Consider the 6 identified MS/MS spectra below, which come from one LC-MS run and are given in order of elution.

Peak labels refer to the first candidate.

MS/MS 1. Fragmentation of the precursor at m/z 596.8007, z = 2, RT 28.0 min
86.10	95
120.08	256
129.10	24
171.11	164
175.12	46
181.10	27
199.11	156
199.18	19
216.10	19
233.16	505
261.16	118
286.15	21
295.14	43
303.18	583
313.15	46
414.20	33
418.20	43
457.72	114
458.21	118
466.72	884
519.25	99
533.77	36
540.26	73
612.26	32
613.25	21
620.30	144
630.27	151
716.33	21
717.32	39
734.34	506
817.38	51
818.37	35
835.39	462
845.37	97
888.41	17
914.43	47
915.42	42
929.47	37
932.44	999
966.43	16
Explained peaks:
mz,ion
86.10,Imm-L/I
120.08,Imm-F
171.11,int. PT-CO
175.12,y1
181.10,int. PT-H2O
199.11,int. PT
216.10,int. TN
233.16,a2
261.16,b2
286.15,y2-NH3
295.14,int. PTN-H2O
303.18,y2
313.15,int. PTN
414.20,int. PTNT
418.20,y3
457.72,y8-H2O^2+
458.21,y8-NH3^2+
466.72,y8^2+
519.25,y4
540.26,y9^2+
620.30,y5
630.27,int. PTNTTD
716.33,y6-H2O
717.32,y6-NH3
734.34,y6
817.38,y7-H2O
818.37,y7-NH3
835.39,y7
914.43,y8-H2O
915.42,y8-NH3
932.44,y8
Candidates:
* LFPTNTTDQR (near certain, 99%)

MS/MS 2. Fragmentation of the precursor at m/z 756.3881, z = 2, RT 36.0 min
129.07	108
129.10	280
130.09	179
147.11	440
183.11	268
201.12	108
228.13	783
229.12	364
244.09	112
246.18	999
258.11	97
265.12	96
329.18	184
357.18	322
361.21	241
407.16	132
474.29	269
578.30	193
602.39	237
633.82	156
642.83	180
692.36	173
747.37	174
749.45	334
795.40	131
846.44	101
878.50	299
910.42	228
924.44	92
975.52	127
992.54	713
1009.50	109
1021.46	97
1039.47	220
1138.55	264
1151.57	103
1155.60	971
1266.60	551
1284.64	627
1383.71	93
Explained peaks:
mz,ion
129.07,b2
129.10,y1-H2O
130.09,y1-NH3
147.11,y1
201.12,int. VE-CO
228.13,b3
229.12,int. VE
244.09,int. NE
246.18,y2
329.18,a4
357.18,b4
361.21,y3
407.16,int. EYN
474.29,y4
578.30,y9^2+
602.39,y5
633.82,y10-H2O^2+
642.83,y10^2+
692.36,y11^2+
749.45,y6
878.50,y7
975.52,y8-NH3
992.54,y8
1021.46,b9-NH3
1151.57,b10
1155.60,y9
1266.60,b11
1284.64,y10
1383.71,y11
Candidates:
* GAVEYNEFKLDVK (near certain, 99%)

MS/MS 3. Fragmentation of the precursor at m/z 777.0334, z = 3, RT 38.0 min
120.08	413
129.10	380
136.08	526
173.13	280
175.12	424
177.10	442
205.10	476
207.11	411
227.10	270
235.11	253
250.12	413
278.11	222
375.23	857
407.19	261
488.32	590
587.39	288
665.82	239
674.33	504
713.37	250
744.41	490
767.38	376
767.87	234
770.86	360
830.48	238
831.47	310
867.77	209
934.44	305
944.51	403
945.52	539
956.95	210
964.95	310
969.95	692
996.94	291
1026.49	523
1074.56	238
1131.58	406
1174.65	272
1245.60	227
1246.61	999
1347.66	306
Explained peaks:
mz,ion
136.08,Imm-Y
175.12,y1
250.12,a2
278.11,b2
713.37,y6-H2O
770.86,y13^2+
934.44,y16^2+
969.95,b17^2+
1026.49,y18^2+
Candidates:
* NYIANNVMTYGEIDSRPTDR (very likely, 90%)

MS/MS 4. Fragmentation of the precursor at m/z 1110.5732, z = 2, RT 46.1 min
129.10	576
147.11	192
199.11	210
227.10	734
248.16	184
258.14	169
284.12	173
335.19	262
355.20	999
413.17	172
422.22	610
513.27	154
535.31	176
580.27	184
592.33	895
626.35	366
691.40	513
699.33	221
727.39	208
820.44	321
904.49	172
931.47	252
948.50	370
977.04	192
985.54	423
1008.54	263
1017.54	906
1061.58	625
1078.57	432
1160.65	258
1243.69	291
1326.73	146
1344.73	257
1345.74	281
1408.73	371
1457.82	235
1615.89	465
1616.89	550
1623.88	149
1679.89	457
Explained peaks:
mz,ion
129.10,y1-H2O
147.11,y1
199.11,int. PE-CO
227.10,int. PE
248.16,y2
258.14,int. EK
284.12,b3
335.19,y3
355.20,int. PEK
413.17,b4
422.22,y4
513.27,int. PEKGT
535.31,y5
580.27,b6-H2O
592.33,y6
626.35,int. PEKGTL
691.40,y7
699.33,b7
820.44,y8
904.49,y17^2+
931.47,y9-NH3
948.50,y9
985.54,y19-CH4SO^2+
1008.54,y19-H2O^2+
1017.54,y19^2+
1061.58,y10
1078.57,parent-CH4SO^2+
1160.65,y11
1243.69,y12-CH4SO
1344.73,y13-CH4SO
1345.74,y13-CH4SO 13C
1408.73,y13
1457.82,y14-CH4SO
1615.89,y16-CH4SO
1616.89,y16-CH4SO 13C
1679.89,y16
Candidates:
* ADPEKGTLTM[Oxidation]VIQEVGLSSTK (near certain, 99%)

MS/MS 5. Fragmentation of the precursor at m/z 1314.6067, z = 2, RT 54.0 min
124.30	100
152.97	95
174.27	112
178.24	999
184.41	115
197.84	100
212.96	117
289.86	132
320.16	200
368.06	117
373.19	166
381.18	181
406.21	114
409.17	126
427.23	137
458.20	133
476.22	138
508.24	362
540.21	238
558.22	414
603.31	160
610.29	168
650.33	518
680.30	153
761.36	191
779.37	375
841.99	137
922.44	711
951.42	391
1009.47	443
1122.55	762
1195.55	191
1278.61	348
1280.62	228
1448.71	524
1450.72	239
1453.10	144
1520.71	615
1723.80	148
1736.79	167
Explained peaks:
mz,ion
320.16,int. GYV
373.19,int. PFQ
381.18,a4
406.21,y3
409.17,b4
508.24,b5
603.31,b6-H2O
650.33,y5
761.36,y6-H2O
779.37,y6
951.42,y8
1195.55,y10
1520.71,y13
1736.79,y15
Candidates:
* STGYVLAEADTPVEMIGDEPFQMK (very likely, 90%)

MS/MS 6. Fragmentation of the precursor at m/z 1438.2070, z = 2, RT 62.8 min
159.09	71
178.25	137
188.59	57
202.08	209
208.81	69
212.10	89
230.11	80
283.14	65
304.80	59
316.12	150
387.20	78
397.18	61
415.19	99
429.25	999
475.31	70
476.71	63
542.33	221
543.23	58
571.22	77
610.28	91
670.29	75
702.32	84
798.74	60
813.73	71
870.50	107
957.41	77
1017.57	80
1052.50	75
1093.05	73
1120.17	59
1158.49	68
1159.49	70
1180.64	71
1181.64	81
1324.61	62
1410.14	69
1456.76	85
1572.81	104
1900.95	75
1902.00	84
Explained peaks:
mz,ion
159.09,Imm-W
202.08,b2
212.10,int. PN
283.14,int. PNA
316.12,b3
387.20,a4
397.18,b4-H2O
415.19,b4
429.25,y4
542.33,y5
670.29,b6-H2O
870.50,y8
957.41,b8-H2O
1017.57,y9
1180.64,y10
1181.64,y10 13C
Candidates:
* SNNVSWTWSQLDYLYFNTLLPNAK at M+1 (very likely, 90%)

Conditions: The sample was taken from Prevotella intermedia ATCC 25611 = DSM 20706. Prevotella intermedia was fractionated into membrane, soluble, detergent-extracted inner membrane and outer membrane vesicle samples to characterise its O-glycoproteome. Some membrane and vesicle samples were partially deglycosylated with trifluoromethanesulfonic acid. Proteins were separated by SDS-PAGE into 12 gel segments, digested and analysed by LC-MS/MS. Sample conditions: strain: ATCC 25611. Proteins were subjected to digestion with trypsin. Acquired on Orbitrap Fusion Lumos.